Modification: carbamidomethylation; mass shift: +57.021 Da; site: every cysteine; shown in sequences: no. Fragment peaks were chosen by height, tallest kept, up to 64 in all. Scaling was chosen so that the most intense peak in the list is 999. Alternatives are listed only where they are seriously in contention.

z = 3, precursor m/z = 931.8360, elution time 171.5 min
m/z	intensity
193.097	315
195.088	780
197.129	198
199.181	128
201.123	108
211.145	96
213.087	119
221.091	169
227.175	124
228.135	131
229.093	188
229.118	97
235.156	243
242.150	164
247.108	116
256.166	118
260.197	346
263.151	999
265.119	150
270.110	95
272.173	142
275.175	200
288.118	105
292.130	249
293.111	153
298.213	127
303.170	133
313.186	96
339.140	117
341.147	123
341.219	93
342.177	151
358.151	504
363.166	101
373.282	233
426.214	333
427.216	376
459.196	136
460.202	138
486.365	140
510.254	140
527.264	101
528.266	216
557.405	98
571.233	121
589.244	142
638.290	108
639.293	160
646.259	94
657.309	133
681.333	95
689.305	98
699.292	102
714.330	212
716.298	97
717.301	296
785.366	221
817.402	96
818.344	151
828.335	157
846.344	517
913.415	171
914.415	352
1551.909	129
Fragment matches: b_3 at 256.166; y_2 at 260.197; b_4 at 313.186; y_3 at 373.282; y_4 at 486.365; y_5 at 557.405; y_15 at 1551.909
Best candidate: ALAGYESALGGDHPDTLGAVNNLALLLK - 90%
Chemical formula: C124H201N33O40
Precursor error: +5.5 ppm
Matched intensity: 9%
Protein's organism: Chlamydomonas reinhardtii
Observed mass: 2792.486 Da

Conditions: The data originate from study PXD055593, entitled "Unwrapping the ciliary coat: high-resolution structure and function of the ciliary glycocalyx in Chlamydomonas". Species sampled: Chlamydomonas reinhardtii. The study characterises the ciliary glycocalyx of Chlamydomonas reinhardtii, whose main component is the mucin-like glycoprotein FMG1B, using cryo-EM, cryo-ET and proteomics, and compares wild type with fmg1b and fmg1a-fmg1b mutants. The runs deposited here are in-source CID LC-MS/MS analyses of isolated cilia from the wild-type strain, used to identify N-glycosites of FMG1B. Sample conditions: strain: M32; genotype: wild type; material: isolated cilia. Protease: trypsin. The instrument was Q Exactive HF, and the fragmentation method was HCD.